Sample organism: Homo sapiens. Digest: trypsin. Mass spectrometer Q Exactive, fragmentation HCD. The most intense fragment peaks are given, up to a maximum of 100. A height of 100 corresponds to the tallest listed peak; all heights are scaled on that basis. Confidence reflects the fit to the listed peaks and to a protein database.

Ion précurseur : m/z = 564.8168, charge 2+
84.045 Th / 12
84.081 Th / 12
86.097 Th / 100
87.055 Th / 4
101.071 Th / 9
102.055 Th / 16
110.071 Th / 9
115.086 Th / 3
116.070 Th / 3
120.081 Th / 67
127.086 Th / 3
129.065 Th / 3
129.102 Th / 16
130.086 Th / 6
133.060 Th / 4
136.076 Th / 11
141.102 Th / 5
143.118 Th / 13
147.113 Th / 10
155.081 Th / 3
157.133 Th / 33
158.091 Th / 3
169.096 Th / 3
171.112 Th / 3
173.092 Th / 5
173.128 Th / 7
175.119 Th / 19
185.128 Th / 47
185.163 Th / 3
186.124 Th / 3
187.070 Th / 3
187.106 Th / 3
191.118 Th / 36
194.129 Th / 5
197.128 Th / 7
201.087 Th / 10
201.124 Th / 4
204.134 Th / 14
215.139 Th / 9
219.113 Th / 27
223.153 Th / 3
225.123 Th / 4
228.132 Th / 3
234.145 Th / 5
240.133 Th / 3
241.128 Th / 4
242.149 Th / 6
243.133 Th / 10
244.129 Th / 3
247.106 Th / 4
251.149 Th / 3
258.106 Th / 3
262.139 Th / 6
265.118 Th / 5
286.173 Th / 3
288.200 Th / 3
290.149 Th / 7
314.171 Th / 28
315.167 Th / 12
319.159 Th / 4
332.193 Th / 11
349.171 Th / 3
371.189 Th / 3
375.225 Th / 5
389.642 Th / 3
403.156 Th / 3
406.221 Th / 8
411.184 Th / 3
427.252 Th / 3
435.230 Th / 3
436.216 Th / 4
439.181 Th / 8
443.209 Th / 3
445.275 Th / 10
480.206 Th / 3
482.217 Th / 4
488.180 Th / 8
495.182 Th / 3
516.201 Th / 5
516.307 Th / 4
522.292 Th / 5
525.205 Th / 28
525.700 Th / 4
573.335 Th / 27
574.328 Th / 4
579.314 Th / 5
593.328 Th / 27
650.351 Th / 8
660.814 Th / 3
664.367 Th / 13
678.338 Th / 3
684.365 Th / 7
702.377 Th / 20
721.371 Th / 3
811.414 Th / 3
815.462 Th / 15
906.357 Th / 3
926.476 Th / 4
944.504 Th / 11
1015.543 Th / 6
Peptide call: unknown